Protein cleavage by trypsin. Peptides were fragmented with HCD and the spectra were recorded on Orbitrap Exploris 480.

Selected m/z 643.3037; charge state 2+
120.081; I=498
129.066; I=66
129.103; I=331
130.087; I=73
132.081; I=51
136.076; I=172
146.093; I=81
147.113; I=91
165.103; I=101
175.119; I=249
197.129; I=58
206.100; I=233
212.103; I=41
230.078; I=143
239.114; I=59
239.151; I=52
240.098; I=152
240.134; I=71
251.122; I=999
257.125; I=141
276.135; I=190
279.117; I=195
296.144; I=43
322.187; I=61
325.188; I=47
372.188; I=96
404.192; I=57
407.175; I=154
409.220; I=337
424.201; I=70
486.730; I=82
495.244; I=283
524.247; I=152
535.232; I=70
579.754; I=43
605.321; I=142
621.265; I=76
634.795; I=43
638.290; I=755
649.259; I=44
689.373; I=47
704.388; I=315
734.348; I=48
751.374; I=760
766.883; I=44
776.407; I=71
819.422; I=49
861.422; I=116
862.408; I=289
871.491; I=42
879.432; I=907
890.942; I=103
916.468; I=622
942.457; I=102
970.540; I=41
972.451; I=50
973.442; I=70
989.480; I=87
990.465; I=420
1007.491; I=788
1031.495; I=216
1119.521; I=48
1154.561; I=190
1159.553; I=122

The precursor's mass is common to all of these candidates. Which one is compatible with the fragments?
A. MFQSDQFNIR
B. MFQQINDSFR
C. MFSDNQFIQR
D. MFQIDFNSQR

(B)
Match counts for b and y ions: 6 for A, 12 for B, 4 for C and 6 for D.

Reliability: 0.99
Labelled peaks: a2 at 251.122, y7 at 879.432, y8 at 1007.491, y6 at 751.374, y5 at 638.290, F immonium at 120.081, y8-NH3 at 990.465, y3 at 409.220, y7-NH3 at 862.408, y8-H2O++ at 495.244, y1 at 175.119, b2 at 279.117, y9 at 1154.561, int. FQ at 276.135, b3 at 407.175, y4 at 524.247, int. ND at 230.078, int. QQ at 257.125, y7-H2O at 861.422, y8-H2O at 989.480, y5-NH3 at 621.265, b4 at 535.232, y2 at 322.187, int. FQQ at 404.192, y6-NH3 at 734.348, prec-NH3++ at 634.795